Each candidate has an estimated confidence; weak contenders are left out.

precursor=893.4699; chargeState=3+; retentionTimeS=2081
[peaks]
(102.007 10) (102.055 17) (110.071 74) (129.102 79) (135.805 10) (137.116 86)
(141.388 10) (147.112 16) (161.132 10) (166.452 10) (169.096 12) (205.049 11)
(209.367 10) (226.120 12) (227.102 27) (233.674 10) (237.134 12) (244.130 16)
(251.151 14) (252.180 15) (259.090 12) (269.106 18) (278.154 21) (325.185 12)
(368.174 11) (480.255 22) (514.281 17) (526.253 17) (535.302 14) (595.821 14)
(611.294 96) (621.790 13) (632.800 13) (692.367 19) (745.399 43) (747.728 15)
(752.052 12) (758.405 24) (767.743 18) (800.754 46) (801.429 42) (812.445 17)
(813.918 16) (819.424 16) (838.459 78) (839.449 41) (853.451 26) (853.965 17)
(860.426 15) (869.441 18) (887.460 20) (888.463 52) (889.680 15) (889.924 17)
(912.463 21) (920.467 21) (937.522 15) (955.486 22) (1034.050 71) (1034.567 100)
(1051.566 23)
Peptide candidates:
1. KDVHMPKHPELADKNVPNLHVMK with an M+1 precursor (about even)
2. KDVHMPKHPELADKN(deam)VPNLHVMK (less likely)
The 1 Da shift has two readings: isotope or deamidation.
Fragment ions (first sequence):
- b5+, 611.294
- y1-H2O+, 129.102
- y7+, 838.459
- imm(H), 110.071
- y18++, 1034.050
- b2-NH3+, 227.102
- y9+, 1051.566
- b8-H2O+, 955.486
- b4+, 480.255
- y2+, 278.154
- b16++, 920.467
- precursor-NH3+++, 887.460
- b12++, 692.367
- imm(E), 102.055
- y4+, 514.281
- y1+, 147.112
- b7-NH3+, 819.424
- b14++, 813.918
- b2+, 244.130
- y8+, 937.522
- b3-H2O+, 325.185
- b2-H2O+, 226.120
- VHM internal, 368.174

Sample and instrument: Source organism: Homo sapiens. Recorded for this sample: material: cell lysate; method: SILAC, Q Exactive; silac pair: MCF-10A vs MCF-7. The digesting enzyme was trypsin. Fragmentation mode: HCD.